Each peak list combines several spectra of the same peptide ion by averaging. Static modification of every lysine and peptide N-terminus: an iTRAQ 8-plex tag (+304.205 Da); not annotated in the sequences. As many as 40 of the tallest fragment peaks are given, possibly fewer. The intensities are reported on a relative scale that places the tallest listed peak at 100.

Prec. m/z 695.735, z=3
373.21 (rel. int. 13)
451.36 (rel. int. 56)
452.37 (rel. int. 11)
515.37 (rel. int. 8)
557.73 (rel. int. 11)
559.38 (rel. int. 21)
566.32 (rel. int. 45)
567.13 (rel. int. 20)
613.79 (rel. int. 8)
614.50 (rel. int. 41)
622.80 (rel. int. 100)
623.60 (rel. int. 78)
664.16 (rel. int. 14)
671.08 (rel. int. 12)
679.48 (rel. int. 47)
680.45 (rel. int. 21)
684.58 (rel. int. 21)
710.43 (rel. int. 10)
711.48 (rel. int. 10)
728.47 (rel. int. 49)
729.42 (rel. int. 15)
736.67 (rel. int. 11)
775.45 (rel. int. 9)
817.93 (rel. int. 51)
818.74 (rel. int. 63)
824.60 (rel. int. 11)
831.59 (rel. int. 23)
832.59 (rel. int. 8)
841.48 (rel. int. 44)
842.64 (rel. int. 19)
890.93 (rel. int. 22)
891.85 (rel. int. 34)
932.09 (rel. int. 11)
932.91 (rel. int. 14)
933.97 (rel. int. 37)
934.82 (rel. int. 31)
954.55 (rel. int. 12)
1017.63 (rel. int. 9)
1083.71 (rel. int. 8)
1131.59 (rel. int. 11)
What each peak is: 451.36 = y1, 452.37 = y1 13C, 566.32 = b8 2+, 614.50 = y2, 622.80 = b9 2+, 679.48 = b10 2+, 710.43 = y3-H2O, 711.48 = y3-NH3, 728.47 = y3, 729.42 = y3 13C, 736.67 = b11 2+, 775.45 = b5, 817.93 = b12 2+, 824.60 = y4-NH3, 841.48 = y4, 842.64 = y4 13C, 954.55 = y5, 1131.59 = b8
Possible identities:
* TANLANNQIINYK 99%
PTMs: only the fixed ones; Chemical formula: C78[13C]14H153N25[15N]2O27; Share of listed intensity explained: 53%; Cleavages seen: 6 of 12; Order taken from the database: T1-A5, N6-Q8

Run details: The specimen is from Arabidopsis thaliana. Precursors were fragmented using CID. The fragment scans are low resolution (about ±0.5 m/z).